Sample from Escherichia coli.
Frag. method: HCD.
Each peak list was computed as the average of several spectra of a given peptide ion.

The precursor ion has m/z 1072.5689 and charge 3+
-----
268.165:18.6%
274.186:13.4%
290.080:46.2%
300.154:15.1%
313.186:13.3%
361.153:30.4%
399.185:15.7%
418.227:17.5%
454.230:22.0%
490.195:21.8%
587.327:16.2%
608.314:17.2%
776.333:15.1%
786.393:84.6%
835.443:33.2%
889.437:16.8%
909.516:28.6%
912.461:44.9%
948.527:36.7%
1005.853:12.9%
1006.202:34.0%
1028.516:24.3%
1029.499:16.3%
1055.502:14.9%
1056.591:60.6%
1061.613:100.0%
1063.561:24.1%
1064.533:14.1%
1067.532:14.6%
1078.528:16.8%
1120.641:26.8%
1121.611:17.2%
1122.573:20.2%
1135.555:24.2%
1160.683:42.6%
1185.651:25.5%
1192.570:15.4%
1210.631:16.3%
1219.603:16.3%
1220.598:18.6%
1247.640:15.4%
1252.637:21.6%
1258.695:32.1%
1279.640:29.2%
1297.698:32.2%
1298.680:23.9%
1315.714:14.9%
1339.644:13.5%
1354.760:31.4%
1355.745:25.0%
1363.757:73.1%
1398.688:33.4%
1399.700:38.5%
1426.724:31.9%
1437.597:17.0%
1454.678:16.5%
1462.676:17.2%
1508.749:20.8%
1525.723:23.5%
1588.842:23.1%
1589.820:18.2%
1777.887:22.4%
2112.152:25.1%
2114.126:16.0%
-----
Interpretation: TVC[Carbamidomethyl]EPIFEKPLAEISFGHVLLNLFNTAR, 0.90
Theoretical neutral mass: 3214.6849 Da
Matched intensity: 46%
Cleavages seen: 13 of 27
Species: Escherichia coli
Stretches of unproven order: T1-V2, P5-I6, F7-E8, P10-I14, S15-F16, G17-H18, N22-L23, F24-R28
Explained peaks:
internal C[Carbamidomethyl]E	290.080
b3	361.153
y7++	418.227
b4	490.195
y5	608.314
y7	835.443
y8	948.527
y26+++	1005.853
y26+++ M+1	1006.202
b18++	1028.516
y19++	1056.591
y9	1061.613
y20++	1120.641
y10	1160.683
y22++	1258.695
y12	1354.760
y12 M+1	1355.745
y24++	1363.757
b25-NH3++	1426.724
y14	1588.842
y14 M+1	1589.820
y19	2112.152